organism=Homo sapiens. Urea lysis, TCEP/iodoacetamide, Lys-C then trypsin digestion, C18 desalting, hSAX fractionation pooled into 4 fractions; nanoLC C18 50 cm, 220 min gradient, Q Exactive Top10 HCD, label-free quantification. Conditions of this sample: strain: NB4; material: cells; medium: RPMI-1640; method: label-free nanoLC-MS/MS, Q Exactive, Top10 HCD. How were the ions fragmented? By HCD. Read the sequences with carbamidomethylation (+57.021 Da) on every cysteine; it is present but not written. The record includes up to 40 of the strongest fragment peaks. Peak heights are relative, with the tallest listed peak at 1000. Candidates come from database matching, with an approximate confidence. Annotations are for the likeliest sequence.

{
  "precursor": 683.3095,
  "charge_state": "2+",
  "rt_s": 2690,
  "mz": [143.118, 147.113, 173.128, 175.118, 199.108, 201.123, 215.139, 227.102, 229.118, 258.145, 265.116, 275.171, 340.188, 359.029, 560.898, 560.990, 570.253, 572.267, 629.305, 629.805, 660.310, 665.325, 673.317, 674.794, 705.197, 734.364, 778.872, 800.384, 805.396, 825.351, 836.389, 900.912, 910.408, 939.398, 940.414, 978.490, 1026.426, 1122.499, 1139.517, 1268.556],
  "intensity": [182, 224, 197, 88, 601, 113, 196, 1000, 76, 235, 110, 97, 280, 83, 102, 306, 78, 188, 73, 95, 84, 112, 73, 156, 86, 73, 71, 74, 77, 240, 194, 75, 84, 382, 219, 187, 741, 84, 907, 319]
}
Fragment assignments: 147.113 -> y1 +K | 275.171 -> y2 +Q | 665.325 -> y5 +ENF | 825.351 -> y6 +C | 939.398 -> y7 +N | 1026.426 -> y8 +S | 1139.517 -> y9 +L | 1268.556 -> y10 +E | 227.102 -> b2 +PE | 340.188 -> b3 +L | 258.145 -> y2-NH3 | 1122.499 -> y9-NH3 | 199.108 -> a2 | 674.794 -> parent-NH3²⁺ | 173.128 -> int LS-CO | 201.123 -> int LS
Match: PELSNCENFQK
Match probability: 99%
Competing matches: none
Modified residues: only the fixed ones
Formula: C57H88N16O21S
Precursor error: +1.0 ppm
From protein: Spindle and kinetochore-associated protein 3 (SKA3, Q8IX90)
Location: 121-131
Protein's organism: Homo sapiens
Observed mass: 1364.604 Da
Residues whose order the peaks leave open: E7-F9